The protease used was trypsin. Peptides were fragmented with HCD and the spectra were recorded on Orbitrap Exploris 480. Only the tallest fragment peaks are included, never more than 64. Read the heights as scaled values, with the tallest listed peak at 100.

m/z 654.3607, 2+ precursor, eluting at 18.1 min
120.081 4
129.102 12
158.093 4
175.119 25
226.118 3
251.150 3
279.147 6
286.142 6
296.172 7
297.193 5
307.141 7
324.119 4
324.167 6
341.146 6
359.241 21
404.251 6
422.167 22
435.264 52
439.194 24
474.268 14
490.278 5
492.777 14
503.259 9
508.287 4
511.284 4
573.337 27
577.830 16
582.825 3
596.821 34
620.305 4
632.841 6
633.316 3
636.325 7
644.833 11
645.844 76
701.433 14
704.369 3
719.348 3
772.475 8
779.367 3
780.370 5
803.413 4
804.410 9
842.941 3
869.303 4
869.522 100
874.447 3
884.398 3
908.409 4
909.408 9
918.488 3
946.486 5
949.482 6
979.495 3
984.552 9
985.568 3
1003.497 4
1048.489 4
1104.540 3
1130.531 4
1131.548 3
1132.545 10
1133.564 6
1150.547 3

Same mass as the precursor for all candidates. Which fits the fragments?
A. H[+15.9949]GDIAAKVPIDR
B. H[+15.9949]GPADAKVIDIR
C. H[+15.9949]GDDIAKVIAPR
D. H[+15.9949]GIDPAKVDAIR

Answer: D
Ion matches (b and y): 5 for A, 2 for B, 2 for C and 14 for D.

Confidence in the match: good, 90%
Peak identities: y8+ 869.522; prec-NH3++ 645.844; y8++ 435.264; y5+ 573.337; y1+ 175.119; b4+ 439.194; y3+ 359.241; y11++ 577.830; y9++ 492.777; y6+ 701.433; y4+ 474.268; y9+ 984.552; y7+ 772.475; a3+ 296.172; b3+ 324.167; int(GID) 286.142; b9+ 949.482; int(PAK) 297.193; y1-NH3+ 158.093